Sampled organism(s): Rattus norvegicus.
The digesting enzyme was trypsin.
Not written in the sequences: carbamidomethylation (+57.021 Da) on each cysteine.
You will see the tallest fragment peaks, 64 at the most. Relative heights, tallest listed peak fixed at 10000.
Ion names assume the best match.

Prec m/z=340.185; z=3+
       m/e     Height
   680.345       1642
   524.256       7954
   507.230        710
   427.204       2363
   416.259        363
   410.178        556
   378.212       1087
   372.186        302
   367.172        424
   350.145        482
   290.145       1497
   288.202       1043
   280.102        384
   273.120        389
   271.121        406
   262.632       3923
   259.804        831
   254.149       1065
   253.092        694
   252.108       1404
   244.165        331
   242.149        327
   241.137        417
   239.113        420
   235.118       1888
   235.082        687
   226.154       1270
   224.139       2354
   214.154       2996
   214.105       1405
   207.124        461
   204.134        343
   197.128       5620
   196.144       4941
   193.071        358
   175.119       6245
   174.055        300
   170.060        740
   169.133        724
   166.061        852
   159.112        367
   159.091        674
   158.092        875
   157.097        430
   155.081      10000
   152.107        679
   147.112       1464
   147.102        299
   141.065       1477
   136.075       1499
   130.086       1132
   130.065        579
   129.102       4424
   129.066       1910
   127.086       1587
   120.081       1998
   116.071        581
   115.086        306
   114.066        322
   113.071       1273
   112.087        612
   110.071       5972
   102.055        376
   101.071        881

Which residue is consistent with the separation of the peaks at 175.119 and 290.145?
Gap 115.026: aspartate (D), residue mass 115.027.

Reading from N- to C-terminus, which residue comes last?
R, arginine.

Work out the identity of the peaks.
175.12 is y1 +R | 290.15 is y2 +D | 427.20 is y3 +H | 214.11 is y3^2 | 524.26 is y4 +P | 262.63 is y4^2 | 680.35 is y6 +GV | 259.80 is y7^3 +P | 242.15 is b2 +QL | 158.09 is y1-NH3 | 273.12 is y2-NH3 | 410.18 is y3-NH3 | 507.23 is y4-NH3 | 224.14 is b2-H2O | 378.21 is b4-H2O | 101.07 is a1 | 214.15 is a2 | 127.09 is PG-CO internal | 129.10 is GV-CO internal | 155.08 is PG internal | 157.10 is GV internal | 169.13 is VP-CO internal | 197.13 is VP internal | 207.12 is PH-CO internal | 235.12 is PH internal | 253.09 is HD internal | 254.15 is PGV internal | 350.15 is PHD internal | 110.07 is H immonium | 112.09 is R-NH3 immonium

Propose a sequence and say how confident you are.
- QLPGVPHDR (confidence 99%)